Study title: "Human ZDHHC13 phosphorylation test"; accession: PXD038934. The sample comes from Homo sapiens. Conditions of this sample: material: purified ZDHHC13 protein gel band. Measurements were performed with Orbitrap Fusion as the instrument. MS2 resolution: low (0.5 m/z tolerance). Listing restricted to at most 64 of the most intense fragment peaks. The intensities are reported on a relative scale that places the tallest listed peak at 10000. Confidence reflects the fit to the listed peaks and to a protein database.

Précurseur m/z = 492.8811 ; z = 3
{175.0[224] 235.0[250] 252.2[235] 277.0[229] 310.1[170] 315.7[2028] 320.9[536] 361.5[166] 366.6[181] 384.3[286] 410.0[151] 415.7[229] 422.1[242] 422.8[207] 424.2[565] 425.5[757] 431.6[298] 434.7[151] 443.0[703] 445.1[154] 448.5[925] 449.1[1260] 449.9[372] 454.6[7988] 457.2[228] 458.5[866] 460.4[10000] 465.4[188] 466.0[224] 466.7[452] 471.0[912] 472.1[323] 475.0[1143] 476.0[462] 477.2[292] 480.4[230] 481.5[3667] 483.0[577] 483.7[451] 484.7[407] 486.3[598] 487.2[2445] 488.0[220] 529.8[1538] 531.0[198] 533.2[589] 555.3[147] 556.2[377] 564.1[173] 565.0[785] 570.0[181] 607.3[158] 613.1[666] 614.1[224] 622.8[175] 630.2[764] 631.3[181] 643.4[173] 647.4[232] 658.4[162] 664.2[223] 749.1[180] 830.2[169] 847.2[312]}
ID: NHS[Phospho]HGPHPPGFGR
ID confidence: confident
Mods: phosphorylation on S3
Elemental formula: C61H86N23O19P
Calculated monoisotopic mass: 1475.6208 Da
Share of listed intensity explained: 41%
Backbone bonds with an ion: 7 of 12
Neutral mass: 1475.621 Da
Fragment matches:
175.0: y1
235.0: b2-17
252.2: b2
315.7: y6^2
384.3: y7^2
449.1: y12-18^3 or y12-17^3
460.4: precursor-98^3
487.2: precursor-18^3
529.8: y10^2
533.2: y5
556.2: b4
630.2: y6
631.3: y6 M+1
847.2: b7